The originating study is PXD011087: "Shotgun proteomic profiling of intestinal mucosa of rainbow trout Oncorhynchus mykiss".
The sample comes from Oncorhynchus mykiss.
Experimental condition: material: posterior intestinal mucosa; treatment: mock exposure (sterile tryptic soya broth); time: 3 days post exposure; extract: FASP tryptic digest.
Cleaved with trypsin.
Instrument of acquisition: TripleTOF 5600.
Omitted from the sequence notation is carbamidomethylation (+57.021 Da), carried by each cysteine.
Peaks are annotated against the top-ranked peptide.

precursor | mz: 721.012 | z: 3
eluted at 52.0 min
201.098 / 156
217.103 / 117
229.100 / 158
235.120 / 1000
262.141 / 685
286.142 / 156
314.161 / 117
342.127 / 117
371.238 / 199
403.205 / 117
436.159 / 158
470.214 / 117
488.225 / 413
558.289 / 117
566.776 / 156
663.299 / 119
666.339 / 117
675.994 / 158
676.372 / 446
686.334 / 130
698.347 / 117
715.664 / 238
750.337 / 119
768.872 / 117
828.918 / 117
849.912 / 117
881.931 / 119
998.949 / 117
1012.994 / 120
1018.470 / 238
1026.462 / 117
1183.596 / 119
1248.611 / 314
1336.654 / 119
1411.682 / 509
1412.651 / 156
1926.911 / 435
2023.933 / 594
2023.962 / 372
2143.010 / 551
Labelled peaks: y2 +DK = 262.141 | y10 = 1248.611 | y11 +Y = 1411.682 | y14^2 +TSV = 849.912 | y16 +PM = 1926.911 | y17 +P = 2023.962 | b2 +HP = 235.120 | b3-H2O = 314.161 | b17-H2O^2 = 998.949
Top candidate: HPPMTSVYSIRPFCPEDK
P(correct): 90%
Calculated monoisotopic mass: 2160.0132 Da | Explained intensity: 39% | Backbone bonds with an ion: 6 of 17 | Precursor neutral mass: 2160.014 Da